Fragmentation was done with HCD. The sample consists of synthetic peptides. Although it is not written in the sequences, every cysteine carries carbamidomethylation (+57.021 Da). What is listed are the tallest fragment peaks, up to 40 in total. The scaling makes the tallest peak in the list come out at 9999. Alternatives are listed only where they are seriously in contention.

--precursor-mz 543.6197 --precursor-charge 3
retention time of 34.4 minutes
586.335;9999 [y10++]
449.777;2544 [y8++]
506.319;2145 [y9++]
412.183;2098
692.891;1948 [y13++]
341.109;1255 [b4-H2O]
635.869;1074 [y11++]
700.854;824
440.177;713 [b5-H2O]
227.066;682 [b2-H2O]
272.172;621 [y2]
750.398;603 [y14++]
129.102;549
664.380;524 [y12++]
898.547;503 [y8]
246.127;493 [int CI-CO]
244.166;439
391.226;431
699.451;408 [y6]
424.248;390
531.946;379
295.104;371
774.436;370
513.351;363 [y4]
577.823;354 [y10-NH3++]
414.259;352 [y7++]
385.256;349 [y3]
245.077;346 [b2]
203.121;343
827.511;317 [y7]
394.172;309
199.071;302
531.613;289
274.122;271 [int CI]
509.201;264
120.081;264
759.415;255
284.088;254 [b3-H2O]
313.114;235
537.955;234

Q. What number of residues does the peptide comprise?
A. 15 residues.

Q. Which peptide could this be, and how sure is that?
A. EDGGVCIAQSVKIPR
Match confidence: secure, 99%

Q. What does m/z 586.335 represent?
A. It is y10++ at m/z 586.335: the last 10 residues (CIAQSVKIPR), charge 2+.